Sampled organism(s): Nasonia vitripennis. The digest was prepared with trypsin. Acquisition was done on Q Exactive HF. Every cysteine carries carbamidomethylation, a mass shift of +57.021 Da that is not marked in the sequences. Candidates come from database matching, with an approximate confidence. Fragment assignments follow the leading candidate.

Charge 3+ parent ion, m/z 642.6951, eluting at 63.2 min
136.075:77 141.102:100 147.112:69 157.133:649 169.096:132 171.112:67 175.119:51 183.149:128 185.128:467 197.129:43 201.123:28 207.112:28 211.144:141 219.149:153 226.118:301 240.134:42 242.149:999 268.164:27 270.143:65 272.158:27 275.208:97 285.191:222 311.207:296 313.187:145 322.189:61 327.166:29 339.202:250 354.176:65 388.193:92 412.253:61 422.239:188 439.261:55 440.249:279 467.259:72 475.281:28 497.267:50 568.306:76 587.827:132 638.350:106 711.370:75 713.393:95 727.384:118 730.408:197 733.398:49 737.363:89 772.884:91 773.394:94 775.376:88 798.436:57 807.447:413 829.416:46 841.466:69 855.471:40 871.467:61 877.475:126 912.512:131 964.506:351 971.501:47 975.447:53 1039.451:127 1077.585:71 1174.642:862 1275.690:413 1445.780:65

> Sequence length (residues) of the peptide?
The peptide has 20 residues.

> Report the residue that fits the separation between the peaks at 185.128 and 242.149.
Here the gap is 57.021, a match for glycine (G) with its residue mass of 57.021.

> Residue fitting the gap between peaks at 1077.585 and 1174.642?
gap=97.057; residue=proline (P); residue mass=97.053

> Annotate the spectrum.
y1 = 147.112, y2 = 275.208, y4 = 475.281, y6^2 = 322.189, y7 = 730.408, y8 = 877.475, y9 = 964.506, y10 = 1077.585, y11 = 1174.642, y11^2 = 587.827, y12 = 1275.690, y12^2 = 638.350, y14 = 1445.780, y16^2 = 807.447, y18^2 = 871.467, b2 = 185.128, b3 = 242.149, b4 = 313.187, y16-H2O^2 = 798.436, a2 = 157.133, a4 = 285.191, internal AP-CO = 141.102, internal AP = 169.096, internal LG = 171.112, internal PI-CO = 183.149, internal IS = 201.123, internal PI = 211.144, internal GAP = 226.118, internal APA = 240.134, internal GIT = 272.158, internal SPAA = 327.166, internal LGAP = 339.202, internal PAGIT = 440.249, internal PAAEK = 497.267

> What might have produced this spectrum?
ALGAPAGITPISFSPAAEKK
Confidence in the match: 0.99

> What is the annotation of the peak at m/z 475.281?
The m/z 475.281 peak is y4, meaning the last 4 residues (AEKK), charge 1+.

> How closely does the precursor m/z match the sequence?
Computed m/z 642.6947, giving +0.7 ppm error.

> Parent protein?
alanine--glyoxylate transaminase (100114599, A0A7M7INY0), residues 315 to 334 (other genes whose proteins hold it: 1).

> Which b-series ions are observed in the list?
b2, b3 and b4.